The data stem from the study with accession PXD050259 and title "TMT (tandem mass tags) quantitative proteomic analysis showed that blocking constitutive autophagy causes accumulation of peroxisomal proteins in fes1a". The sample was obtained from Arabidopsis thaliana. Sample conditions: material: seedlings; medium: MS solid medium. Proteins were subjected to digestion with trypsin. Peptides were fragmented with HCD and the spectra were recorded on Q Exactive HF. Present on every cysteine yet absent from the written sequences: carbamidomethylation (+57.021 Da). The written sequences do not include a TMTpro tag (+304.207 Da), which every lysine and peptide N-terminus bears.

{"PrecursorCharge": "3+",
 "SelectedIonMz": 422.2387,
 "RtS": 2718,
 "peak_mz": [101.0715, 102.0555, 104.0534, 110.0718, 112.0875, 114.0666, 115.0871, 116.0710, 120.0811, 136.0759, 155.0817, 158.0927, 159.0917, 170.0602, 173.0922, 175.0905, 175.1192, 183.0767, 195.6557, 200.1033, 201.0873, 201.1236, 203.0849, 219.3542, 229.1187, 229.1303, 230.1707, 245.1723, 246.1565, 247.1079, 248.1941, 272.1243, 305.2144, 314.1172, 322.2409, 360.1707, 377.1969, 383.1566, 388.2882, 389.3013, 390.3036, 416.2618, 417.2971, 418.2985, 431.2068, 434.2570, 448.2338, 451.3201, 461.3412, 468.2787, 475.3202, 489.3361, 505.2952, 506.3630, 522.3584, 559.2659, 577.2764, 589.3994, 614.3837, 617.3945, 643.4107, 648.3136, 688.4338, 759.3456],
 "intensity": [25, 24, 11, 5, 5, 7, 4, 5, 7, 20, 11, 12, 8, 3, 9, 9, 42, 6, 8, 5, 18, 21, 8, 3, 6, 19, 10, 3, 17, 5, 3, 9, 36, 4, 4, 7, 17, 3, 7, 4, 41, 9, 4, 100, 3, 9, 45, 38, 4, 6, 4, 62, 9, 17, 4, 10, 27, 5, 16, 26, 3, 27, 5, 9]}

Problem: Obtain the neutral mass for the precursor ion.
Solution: Multiplying (m/z − 1.00728) by 3 gives a neutral mass of 1263.694 Da.

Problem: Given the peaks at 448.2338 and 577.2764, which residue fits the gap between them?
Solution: Gap 129.0426: glutamate (E), residue mass 129.0426.

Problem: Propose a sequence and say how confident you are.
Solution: IAQAEAMAR
Match confidence: very strong, 99%

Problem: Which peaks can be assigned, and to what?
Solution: Q immonium (101.0715) | E immonium (102.0555) | M immonium (104.0534) | R-NH3 immonium (112.0875) | y1-NH3 (158.0927) | internal AE-CO (173.0922) | internal AM-CO (175.0905) | y1 (175.1192) | internal AE-H2O (183.0767) | internal AQ (200.1033) | internal AE (201.0873) | internal AM (203.0849) | y2-NH3 (229.1303) | y2 (246.1565) | internal AEA (272.1243) | intact tag (305.2144) | y3-NH3 (360.1707) | y3 (377.1969) | a1 (390.3036) | b1 (418.2985) | y4-NH3 (431.2068) | y4 (448.2338) | a2 (461.3412) | b2 (489.3361) | y5-H2O (559.2659) | y5 (577.2764) | a3 (589.3994) | b3 (617.3945) | y6 (648.3136) | b4 (688.4338) | y7-NH3 (759.3456)

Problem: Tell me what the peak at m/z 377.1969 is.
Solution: It is y3 at m/z 377.1969: the last 3 residues (MAR), charge 1+.

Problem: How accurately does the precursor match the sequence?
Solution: By calculation the m/z is 422.2383, which means an error of +1.0 ppm.

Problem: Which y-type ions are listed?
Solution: y1, y2, y3, y4, y5 and y6.